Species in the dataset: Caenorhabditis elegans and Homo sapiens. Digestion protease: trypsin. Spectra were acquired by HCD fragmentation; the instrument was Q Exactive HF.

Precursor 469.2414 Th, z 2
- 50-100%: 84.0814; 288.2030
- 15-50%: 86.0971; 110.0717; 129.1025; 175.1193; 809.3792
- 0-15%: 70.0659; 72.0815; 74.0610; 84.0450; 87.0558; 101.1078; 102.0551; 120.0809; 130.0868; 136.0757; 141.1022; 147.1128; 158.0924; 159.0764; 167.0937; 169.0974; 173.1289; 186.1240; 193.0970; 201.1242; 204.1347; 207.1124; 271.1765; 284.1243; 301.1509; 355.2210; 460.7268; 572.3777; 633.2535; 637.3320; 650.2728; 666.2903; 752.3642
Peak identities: y1 +R = 175.12; y2 +I = 288.20; y5 +SFD = 637.33; y6 +D = 752.36; y7 +G = 809.38; b2 +KG = 186.12; b3 +D = 301.15; b6 +SFD = 650.27; y1-NH3 = 158.09; y2-NH3 = 271.18; b2-NH3 = 169.10; b3-NH3 = 284.12; b6-NH3 = 633.25; a1 = 101.11; parent-NH3++ = 460.73; immonium K-NH3 = 84.08; immonium L/I = 86.10; immonium F = 120.08
First choice: KGDSFDIR
Confidence in the match: 0.99
Intensity explained: 64%
Backbone bonds with an ion: 5 of 7
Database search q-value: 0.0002
Source protein: 32 kDa beta-galactoside-binding lectin (lec-1, P36573)
Species: Caenorhabditis elegans
Neutral mass: 936.468 Da